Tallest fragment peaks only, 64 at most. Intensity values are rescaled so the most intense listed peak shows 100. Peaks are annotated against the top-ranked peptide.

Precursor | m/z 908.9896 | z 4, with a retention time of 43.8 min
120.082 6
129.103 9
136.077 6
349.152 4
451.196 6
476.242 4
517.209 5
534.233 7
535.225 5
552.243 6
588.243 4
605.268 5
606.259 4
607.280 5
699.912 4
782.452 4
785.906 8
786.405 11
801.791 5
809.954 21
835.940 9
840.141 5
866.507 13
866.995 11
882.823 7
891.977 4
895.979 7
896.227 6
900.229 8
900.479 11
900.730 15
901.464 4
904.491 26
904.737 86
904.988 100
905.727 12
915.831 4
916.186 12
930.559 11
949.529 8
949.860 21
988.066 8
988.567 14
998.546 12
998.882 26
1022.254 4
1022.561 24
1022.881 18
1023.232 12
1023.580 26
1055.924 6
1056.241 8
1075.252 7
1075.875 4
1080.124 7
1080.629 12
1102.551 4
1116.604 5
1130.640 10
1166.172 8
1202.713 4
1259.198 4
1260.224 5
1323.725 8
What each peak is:
- 1202.71: y11
- 699.91: y13 2+ +PV
- 809.95: y15 2+ +GY
- 866.51: y16 2+ +I
- 930.56: y17 2+ +K
- 988.07: y18 2+ +D
- 1023.58: y19 2+ +A
- 1080.12: y20 2+ +I
- 1130.64: y21 2+ +T
- 1166.17: y22 2+ +A
- 1259.20: y24 2+ +DA
- 1323.73: y25 2+ +E
- 882.82: y25 3+
- 915.83: y26 3+ +V
- 949.53: y27 3+ +T
- 998.55: y28 3+ +F
- 1055.92: y30 3+ +TA
- 451.20: b5-NH3
- 552.24: b6-NH3
- 904.49: p-H2O 4+
- 904.74: p-NH3 4+
- 120.08: Imm-F
- 136.08: Imm-Y
- 904.99: p-NH3 4+ isotope
- 949.86: y27 3+ isotope
- 988.57: y18 2+ isotope
- 998.88: y28 3+ isotope
- 1080.63: y20 2+ isotope
Peptide: QPANGTAFTVEDAATIADKIGYPVVVRPSYVLGGR
Confidence: fairly high
Matched intensity: 63% | Precursor neutral mass: 3631.929 Da | Order not shown by the fragments: Q1-G5, T6-A7, D12-A13, G21-Y22, P23-V24, V25-R35

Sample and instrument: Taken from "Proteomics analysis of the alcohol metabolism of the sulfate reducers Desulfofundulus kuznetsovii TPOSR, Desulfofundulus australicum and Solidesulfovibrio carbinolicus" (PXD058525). Experimental condition: material: cells; genotype: wild type; treatment: electron donor: methanol; dose: 20 mM; medium: sulfate basal medium with cobalt and vitamin B12; time: mid-exponential phase. The digest was prepared with trypsin. MS2 spectra: HCD, acquired on Orbitrap Exploris 480.